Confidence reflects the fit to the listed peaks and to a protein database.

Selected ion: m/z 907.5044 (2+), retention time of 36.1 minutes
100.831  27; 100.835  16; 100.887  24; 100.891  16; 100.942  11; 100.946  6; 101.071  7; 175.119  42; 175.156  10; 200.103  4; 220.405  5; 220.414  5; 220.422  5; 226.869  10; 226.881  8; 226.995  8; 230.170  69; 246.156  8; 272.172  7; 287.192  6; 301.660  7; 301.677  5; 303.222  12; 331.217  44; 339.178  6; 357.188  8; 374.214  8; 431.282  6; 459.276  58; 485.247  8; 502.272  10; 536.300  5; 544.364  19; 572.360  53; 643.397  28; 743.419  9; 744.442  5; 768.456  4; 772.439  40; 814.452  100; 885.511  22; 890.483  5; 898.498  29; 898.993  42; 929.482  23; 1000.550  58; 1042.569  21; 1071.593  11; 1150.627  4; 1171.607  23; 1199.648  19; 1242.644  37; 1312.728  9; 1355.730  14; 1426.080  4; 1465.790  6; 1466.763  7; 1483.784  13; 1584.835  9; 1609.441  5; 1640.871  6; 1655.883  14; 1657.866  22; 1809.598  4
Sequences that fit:
1) [+229.1629]-TQLAEIDAQIQQAR: very high
Formula: C74[13C]4H133N22[15N]O26
Calculated monoisotopic mass: 1812.9897 Da
Mass error: +2.5 ppm
Protein: HlyD family efflux transporter periplasmic adaptor subunit (DQK91_13225, A0A6P1ZES9)
Protein's organism: Oceanidesulfovibrio marinus
Residues the ladder does not order: none
Annotated peaks: 101.071 is imm. Q | 175.119 is y1 | 200.103 is AQ internal | 230.170 is tag ion | 246.156 is y2 | 303.222 is a1 | 331.217 is b1 | 357.188 is y3-NH3 | 374.214 is y3 | 431.282 is a2 | 459.276 is b2 | 485.247 is y4-NH3 | 502.272 is y4 | 544.364 is a3 | 572.360 is b3 | 643.397 is b4 | 743.419 is y6 | 744.442 is a5 | 772.439 is b5 | 814.452 is y7 | 898.498 is precursor-H2O²⁺ | 898.993 is precursor-NH3²⁺ | 929.482 is y8 | 1000.550 is b7 | 1042.569 is y9 | 1071.593 is b8 | 1171.607 is y10 | 1199.648 is b9 | 1242.644 is y11 | 1312.728 is b10 | 1355.730 is y12 | 1466.763 is y13-NH3 | 1483.784 is y13

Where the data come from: Sample organism: Oceanidesulfovibrio marinus. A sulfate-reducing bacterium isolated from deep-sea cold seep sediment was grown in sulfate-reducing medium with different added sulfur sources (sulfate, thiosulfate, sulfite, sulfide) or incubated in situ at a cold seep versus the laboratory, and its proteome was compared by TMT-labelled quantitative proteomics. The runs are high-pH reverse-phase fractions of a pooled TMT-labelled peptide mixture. Conditions of this sample: run type: fraction series; strain: CS1; material: cells. Protease for the digest: trypsin. Fragmentation was carried out by HCD, with Q Exactive Plus as the instrument.